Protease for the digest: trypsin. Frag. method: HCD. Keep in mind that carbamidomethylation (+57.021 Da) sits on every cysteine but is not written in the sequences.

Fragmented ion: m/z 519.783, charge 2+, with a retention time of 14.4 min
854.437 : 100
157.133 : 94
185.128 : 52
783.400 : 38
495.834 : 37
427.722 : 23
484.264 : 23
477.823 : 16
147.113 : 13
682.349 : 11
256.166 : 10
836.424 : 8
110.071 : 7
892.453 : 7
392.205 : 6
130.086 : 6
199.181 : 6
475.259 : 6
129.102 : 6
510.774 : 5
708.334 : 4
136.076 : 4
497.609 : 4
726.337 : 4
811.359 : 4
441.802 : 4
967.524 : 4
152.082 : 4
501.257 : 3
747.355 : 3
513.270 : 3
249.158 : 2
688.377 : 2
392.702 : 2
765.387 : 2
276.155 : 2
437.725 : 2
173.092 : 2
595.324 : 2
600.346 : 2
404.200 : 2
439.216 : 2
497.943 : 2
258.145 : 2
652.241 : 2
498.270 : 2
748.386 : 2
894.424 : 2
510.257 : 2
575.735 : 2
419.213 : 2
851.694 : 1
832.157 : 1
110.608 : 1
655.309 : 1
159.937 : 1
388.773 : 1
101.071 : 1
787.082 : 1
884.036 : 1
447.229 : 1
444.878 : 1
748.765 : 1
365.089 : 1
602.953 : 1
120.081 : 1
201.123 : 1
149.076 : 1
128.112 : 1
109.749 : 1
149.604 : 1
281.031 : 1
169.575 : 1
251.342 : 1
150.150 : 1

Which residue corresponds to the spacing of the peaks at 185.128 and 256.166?
It works out to 71.038, which fits alanine (A) (residue mass 71.037).

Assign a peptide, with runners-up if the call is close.
ALATSRYEK - 99%

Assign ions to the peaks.
y1-18 129.102
y1-17 130.086
imm. Y 136.076
y1 147.113
a2 157.133
int. AT 173.092
b2 185.128
b3 256.166
y2-18 258.145
y2 276.155
y6(2+) 392.205
y7-17(2+) 419.213
y7(2+) 427.722
b8-18(2+) 437.725
y3 439.216
y8-18(2+) 475.259
y8(2+) 484.264
prec-18(2+) 510.774
y4 595.324
b6 600.346
y5 682.349
y6-18 765.387
y6 783.400
y7-18 836.424
y7 854.437
b8 892.453
y8 967.524

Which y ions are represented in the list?
y1, y2, y3, y4, y5, y6, y7 and y8.

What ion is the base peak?
mz=854.437; ion=y7; description=the last 7 residues (ATSRYEK), charge 1+

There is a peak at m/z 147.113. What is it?
Ion: y1. m/z: 147.113. Corresponds to the last residue (K), charge 1+.

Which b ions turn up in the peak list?
b2, b3, b6 and b8.